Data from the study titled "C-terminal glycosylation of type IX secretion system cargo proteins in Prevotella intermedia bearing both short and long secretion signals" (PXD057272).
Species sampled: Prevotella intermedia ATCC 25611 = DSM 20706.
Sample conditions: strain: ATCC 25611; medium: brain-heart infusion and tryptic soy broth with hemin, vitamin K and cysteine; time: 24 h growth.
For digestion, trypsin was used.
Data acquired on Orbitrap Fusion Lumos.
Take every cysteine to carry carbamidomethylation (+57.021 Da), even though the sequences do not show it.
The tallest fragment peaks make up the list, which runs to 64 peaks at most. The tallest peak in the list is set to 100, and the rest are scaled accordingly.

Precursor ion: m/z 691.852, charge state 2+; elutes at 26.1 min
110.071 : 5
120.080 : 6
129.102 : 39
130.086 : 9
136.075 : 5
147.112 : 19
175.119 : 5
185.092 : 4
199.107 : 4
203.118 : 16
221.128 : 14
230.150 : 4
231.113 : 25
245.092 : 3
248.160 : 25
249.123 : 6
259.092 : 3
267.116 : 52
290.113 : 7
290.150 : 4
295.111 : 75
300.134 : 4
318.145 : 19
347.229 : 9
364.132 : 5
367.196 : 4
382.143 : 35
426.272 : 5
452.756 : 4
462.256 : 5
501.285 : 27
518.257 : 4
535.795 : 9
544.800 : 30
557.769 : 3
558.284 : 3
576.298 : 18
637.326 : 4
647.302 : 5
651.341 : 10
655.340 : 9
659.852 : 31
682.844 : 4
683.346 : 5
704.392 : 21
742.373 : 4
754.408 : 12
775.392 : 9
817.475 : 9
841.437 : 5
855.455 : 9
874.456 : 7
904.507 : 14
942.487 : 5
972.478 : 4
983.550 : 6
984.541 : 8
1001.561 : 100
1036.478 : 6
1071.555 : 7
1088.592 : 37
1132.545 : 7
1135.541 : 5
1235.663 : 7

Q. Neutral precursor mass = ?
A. The neutral mass is 1381.689 Da, from (m/z − 1.00728) × 2.

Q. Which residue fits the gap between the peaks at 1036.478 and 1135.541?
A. A residue mass of 99.068, that of valine (V), matches the observed gap of 99.063.

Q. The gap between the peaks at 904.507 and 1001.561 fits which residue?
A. With a residue mass of 97.053, proline (P) matches the gap of 97.054.

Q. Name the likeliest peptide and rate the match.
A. M(ox)FSPSIKNDVTK
Conf.: 99%

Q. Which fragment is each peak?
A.
- 120.080: immonium F
- 129.102: y_1-H2O+
- 130.086: y_1-NH3+
- 147.112: y_1+
- 185.092: int SP
- 230.150: y_2-H2O+
- 231.113: b_2-CH4SO+
- 248.160: y_2+
- 267.116: a_2+
- 295.111: b_2+
- 318.145: b_3-CH4SO+
- 347.229: y_3+
- 364.132: b_3-H2O+
- 382.143: b_3+
- 426.272: int PSIK
- 452.756: y_8++
- 462.256: y_4+
- 501.285: y_9++
- 535.795: y_10-H2O++
- 544.800: y_10++
- 558.284: y_5-H2O+
- 576.298: y_5+
- 655.340: int PSIKND
- 659.852: parent-CH4SO++
- 682.844: parent-H2O++
- 683.346: parent-H2O++ isotope
- 704.392: y_6+
- 817.475: y_7+
- 904.507: y_8+
- 972.478: b_9-CH4SO+
- 983.550: y_9-H2O+
- 984.541: y_9-NH3+
- 1001.561: y_9+
- 1036.478: b_9+
- 1088.592: y_10+
- 1135.541: b_10+
- 1235.663: y_11+

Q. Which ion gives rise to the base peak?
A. The peak at m/z 1001.561 comes from y_9+, that is, the last 9 residues (PSIKNDVTK), charge 1+.